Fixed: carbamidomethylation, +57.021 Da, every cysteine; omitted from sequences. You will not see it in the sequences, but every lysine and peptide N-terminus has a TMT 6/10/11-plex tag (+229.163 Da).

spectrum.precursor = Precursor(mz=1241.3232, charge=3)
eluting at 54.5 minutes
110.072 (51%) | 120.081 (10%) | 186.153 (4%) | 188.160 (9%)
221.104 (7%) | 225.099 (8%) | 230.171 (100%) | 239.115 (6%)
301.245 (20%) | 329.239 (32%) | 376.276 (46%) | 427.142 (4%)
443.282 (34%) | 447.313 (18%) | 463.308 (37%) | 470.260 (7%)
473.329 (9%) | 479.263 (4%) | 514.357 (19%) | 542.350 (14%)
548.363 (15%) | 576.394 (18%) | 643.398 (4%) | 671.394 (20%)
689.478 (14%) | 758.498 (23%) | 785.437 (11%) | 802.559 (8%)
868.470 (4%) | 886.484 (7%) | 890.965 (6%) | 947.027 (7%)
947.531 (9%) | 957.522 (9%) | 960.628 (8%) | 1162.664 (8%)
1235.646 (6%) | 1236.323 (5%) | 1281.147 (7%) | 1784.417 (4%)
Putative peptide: VNVENTATSTILNINECVRSDSGPYPLTAK [very likely]
Modifications: only the fixed ones; Chemical formula: C154[13C]8H267N41[15N]2O54S; Precursor error: +2.1 ppm; Intensity explained: 62%; Bond coverage: 12 of 29; Observed mass: 3720.948 Da; Order not shown by the fragments: T8-D21, S22-Y25, P26-L27
Explained peaks: 230.171 is tag ion, 301.245 is a1, 329.239 is b1, 376.276 is y1, 443.282 is b2, 447.313 is y2, 514.357 is a3, 542.350 is b3, 548.363 is y3, 643.398 is a4, 671.394 is b4, 758.498 is y5, 785.437 is b5, 868.470 is b6-H2O, 886.484 is b6, 957.522 is b7, 1162.664 is y9, 1235.646 is parent-NH3³⁺

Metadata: Sampled organism(s): Mus musculus. Sample details: strain: C57BL/6 background; material: tibialis anterior muscle; health: mixed: healthy and Duchenne muscular dystrophy models; time: 16 weeks of age; multiplexed genotypes: wild type, mdx, mdx52 (3 mice each); fraction: IEF fraction 57. Protease for the digest: trypsin. Tandem mass spectra were obtained on Q Exactive by means of HCD fragmentation.